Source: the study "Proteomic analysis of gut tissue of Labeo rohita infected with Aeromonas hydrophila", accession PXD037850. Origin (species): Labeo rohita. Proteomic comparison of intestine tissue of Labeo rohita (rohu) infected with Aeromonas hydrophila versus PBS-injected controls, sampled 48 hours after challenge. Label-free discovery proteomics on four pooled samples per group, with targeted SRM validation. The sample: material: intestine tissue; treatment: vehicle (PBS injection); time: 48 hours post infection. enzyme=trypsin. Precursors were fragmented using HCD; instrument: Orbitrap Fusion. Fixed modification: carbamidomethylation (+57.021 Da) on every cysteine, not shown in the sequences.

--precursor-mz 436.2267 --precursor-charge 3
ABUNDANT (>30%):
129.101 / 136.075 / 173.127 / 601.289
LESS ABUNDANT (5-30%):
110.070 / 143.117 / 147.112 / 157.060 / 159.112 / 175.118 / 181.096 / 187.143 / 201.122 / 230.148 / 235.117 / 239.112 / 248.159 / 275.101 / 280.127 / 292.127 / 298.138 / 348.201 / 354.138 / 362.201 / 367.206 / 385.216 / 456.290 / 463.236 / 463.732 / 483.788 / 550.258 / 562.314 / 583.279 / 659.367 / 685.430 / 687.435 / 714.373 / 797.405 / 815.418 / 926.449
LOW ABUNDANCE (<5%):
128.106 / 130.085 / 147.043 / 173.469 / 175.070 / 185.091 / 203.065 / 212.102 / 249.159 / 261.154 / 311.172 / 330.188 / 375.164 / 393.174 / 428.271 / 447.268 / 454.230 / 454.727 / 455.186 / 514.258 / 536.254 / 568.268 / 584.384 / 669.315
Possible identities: {"SLYQTISEHTK": "very high, 99%"}
Mods: none | Calculated monoisotopic mass: 1305.6565 Da | Stretches of unproven order: S1-L2, Y3-Q4
Fragment matches:
110.070 imm(H)
129.101 y1-H2O
130.085 y1-NH3
136.075 imm(Y)
147.112 y1
173.127 a2
201.122 b2
230.148 y2-H2O
239.112 HT internal
248.159 y2
292.127 YQ internal
354.138 SEH internal
367.206 y3-H2O
375.164 YQT-H2O internal
385.216 y3
393.174 YQT internal
455.186 SEHT internal
463.236 y8-H2O++
463.732 y8-NH3++
514.258 y4
583.279 y5-H2O
601.289 y5
714.373 y6
797.405 y7-H2O
815.418 y7
926.449 y8-NH3